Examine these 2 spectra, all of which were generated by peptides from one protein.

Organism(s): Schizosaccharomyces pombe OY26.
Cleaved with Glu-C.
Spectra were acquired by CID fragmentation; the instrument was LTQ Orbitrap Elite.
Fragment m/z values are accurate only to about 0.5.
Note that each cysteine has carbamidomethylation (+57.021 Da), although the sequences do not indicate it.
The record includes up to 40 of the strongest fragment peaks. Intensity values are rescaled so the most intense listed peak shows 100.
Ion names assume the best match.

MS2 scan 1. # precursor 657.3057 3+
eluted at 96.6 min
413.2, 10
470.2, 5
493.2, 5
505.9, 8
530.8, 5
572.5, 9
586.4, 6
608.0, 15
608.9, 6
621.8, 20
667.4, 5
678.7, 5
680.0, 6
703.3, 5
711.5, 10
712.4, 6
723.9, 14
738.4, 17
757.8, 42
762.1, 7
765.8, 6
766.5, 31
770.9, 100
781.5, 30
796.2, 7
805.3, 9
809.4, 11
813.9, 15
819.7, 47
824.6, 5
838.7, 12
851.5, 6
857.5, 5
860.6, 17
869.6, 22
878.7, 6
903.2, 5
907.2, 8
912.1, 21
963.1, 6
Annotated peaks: y5 = 667.4; y6 +A = 738.4; y7 +A = 809.4; y14(2+) = 813.9; y15(2+) +E = 878.7; b9(2+) = 530.8; b15(2+) = 838.7; b16(2+) +F = 912.1; y15-18(2+) = 869.6; b10-18(2+) = 572.5; b11-18(2+) = 608.0
What it could be:
#1 TIEWLDSNTTAAKDEFE (prob. 99%)

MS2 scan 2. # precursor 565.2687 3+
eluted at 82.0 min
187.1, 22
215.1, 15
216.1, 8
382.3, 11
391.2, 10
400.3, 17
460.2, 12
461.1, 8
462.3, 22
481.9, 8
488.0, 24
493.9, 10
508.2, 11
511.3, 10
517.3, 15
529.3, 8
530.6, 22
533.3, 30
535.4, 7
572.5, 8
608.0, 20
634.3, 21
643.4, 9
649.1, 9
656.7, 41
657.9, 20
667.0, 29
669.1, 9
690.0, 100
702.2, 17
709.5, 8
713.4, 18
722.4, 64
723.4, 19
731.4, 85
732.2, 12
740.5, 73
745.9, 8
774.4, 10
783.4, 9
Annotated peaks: y3 +KDE = 391.2; y4 +A = 462.3; y5 +A = 533.3; y6 +T = 634.3; y13(2+) = 740.5; b5 = 643.4; b14(2+) = 774.4; y12-18(2+) = 667.0; y13-18(2+) = 731.4; b10-18(2+) = 572.5; b11-18(2+) = 608.0
What it could be:
#1 TIEWLDSNTTAAKDE (prob. 99%)

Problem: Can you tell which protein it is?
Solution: Probable heat shock protein ssa2 (ssa2, O59855).

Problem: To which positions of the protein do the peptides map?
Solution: TIEWLDSNTTAAKDE (575-589), TIEWLDSNTTAAKDEFE (575-591).

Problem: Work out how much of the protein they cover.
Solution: The sequence coverage is 17 of 647 residues, equal to 3%.